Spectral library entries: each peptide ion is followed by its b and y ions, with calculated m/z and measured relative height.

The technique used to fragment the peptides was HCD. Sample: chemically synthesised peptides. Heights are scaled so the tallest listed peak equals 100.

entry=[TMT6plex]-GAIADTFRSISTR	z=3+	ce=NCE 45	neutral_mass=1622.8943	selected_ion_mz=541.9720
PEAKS
120.081 (82) (imm. F),
175.119 (94) (y1),
276.167 (11) (y2),
287.192 (30) (b1),
358.229 (100) (b2),
360.212 (2) (y6++),
363.199 (26) (y3),
433.746 (6) (y7++),
471.313 (80) (b3),
476.283 (17) (y4),
484.270 (39) (y8++),
531.301 (11) (b8++),
541.783 (2) (y9++),
542.350 (38) (b4),
563.315 (59) (y5),
574.817 (5) (b9++),
631.359 (2) (b10++),
633.844 (1) (y11++),
657.377 (94) (b5),
669.362 (2) (y12++),
674.875 (1) (b11++),
725.399 (3) (b12++),
758.425 (16) (b6),
905.493 (4) (b7),
967.532 (1) (y8),
1148.626 (1) (b9),
1266.680 (2) (y11)
$$$$

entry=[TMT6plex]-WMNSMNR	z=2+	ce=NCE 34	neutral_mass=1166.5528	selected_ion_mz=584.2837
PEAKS
175.119 (100) (y1),
254.121 (5) (y4++),
289.162 (10) (y2),
416.250 (49) (b1),
420.202 (8) (y3),
507.234 (11) (y4),
547.290 (35) (b2),
621.277 (23) (y5),
661.333 (49) (b3),
748.365 (73) (b4),
752.318 (58) (y6),
879.405 (36) (b5),
993.448 (44) (b6)
$$$$

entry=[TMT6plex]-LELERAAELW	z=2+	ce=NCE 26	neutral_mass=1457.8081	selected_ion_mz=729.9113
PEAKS
205.097 (15) (y1),
318.181 (13) (y2),
343.254 (13) (b1),
435.766 (10) (b5++),
471.285 (5) (b6++),
472.297 (17) (b2),
506.803 (7) (b7++),
571.324 (69) (b8++),
585.381 (6) (b3),
627.866 (100) (b9++),
714.424 (19) (b4),
745.399 (19) (y6),
870.525 (3) (b5),
874.442 (6) (y7),
987.526 (21) (y8),
1012.599 (4) (b7),
1116.568 (25) (y9),
1141.641 (11) (b8),
1254.725 (10) (b9)
$$$$

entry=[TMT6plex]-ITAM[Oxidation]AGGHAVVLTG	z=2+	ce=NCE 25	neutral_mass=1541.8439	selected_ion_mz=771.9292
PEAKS
343.254 (2) (b1),
492.760 (16) (b8++),
528.279 (44) (b9++),
577.813 (82) (b10++),
627.347 (100) (b11++),
683.889 (47) (b12++),
734.413 (18) (b13++),
847.455 (1) (b7),
984.513 (2) (b8),
1055.551 (1) (b9)
$$$$

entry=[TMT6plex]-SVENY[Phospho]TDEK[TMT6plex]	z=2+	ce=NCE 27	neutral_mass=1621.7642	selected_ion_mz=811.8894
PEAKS
317.202 (28) (b1),
376.276 (36) (y1),
416.271 (36) (b2),
505.318 (100) (y2),
545.313 (30) (b3),
620.345 (7) (y3),
659.356 (8) (b4),
721.393 (8) (y4),
902.386 (4) (b5),
964.423 (5) (y5),
1003.434 (3) (b6),
1078.466 (12) (y6),
1118.460 (42) (b7),
1207.508 (3) (y7),
1247.503 (11) (b8),
1306.577 (5) (y8)
$$$$